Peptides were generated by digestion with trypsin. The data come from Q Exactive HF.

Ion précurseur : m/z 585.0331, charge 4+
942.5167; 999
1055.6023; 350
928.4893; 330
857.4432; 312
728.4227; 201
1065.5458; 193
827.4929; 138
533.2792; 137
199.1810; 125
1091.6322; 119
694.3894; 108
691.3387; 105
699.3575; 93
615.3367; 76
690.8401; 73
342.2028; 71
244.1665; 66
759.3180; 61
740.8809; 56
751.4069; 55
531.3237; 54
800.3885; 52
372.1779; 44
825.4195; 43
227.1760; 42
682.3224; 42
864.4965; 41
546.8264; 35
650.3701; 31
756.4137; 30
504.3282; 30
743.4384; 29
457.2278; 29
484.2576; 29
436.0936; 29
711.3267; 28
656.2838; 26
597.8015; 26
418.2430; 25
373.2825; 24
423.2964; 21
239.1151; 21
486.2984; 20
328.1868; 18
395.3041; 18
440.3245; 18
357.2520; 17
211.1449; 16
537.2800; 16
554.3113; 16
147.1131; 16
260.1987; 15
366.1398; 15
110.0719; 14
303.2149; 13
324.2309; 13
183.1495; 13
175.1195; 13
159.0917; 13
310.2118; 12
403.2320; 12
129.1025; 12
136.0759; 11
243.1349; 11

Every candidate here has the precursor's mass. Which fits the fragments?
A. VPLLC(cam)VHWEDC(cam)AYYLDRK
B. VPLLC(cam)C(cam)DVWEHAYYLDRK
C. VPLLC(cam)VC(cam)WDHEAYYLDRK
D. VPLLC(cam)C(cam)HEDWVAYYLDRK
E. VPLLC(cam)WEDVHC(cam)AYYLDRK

B, peptide VPLLC(cam)C(cam)DVWEHAYYLDRK. Matches (b and y ions) = 9 for A, 13 for B, 10 for C, 9 for D and 9 for E.

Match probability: 0.90
Interpreted peaks: H immonium 110.07, y1-H2O 129.10, Y immonium 136.08, y1 147.11, W immonium 159.09, y2 303.21, b3 310.21, internal PLL 324.23, a4 395.30, y3 418.24, b4 423.30, internal C(cam)C(cam)D 436.09, internal PLLC(cam) 484.26, y4 531.32, y8++ 533.28, y9++ 597.80, y10-NH3++ 682.32, y10++ 690.84, y10++ iso1 691.34, y5 694.39, internal PLLC(cam)C(cam)D 759.32, y6 857.44, y7 928.49, y8 1065.55